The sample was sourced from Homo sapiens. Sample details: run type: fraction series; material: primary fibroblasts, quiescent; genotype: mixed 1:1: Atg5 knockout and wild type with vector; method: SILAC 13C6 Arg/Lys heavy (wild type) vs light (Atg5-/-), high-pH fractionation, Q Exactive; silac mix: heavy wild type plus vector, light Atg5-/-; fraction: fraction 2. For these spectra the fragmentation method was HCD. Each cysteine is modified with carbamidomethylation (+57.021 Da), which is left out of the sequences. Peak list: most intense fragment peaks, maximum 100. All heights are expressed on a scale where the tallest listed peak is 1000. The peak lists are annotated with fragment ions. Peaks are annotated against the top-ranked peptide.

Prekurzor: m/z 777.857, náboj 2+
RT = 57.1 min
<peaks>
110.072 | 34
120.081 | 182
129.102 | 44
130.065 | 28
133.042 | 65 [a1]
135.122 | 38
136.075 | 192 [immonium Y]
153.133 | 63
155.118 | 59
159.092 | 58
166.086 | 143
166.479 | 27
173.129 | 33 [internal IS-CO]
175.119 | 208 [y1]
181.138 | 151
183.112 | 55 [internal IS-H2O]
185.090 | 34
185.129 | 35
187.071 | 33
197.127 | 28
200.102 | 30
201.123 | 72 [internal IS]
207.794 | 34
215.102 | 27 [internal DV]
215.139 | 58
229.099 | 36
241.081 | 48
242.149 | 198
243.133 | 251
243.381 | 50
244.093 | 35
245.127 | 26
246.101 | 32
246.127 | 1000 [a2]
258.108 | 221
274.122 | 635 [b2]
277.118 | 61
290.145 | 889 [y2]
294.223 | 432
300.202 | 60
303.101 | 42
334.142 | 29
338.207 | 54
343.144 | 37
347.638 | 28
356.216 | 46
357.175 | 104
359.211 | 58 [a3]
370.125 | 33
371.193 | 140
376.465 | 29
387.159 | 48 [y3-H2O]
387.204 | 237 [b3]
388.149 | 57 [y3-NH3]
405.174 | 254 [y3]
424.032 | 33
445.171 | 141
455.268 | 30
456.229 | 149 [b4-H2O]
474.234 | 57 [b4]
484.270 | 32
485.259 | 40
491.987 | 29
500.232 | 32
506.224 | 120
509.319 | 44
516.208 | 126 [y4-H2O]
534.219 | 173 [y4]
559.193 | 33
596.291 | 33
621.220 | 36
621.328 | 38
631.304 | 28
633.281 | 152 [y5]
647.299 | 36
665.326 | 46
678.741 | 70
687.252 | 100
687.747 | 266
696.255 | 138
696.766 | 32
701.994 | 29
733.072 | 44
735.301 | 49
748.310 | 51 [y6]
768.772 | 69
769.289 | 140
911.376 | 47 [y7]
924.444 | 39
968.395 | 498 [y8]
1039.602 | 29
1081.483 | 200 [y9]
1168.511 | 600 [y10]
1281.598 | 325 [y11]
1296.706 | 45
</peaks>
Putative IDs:
#1 CLISLGYDVEN[+0.9840]DR (0.99)
Bonds covered: 11 of 12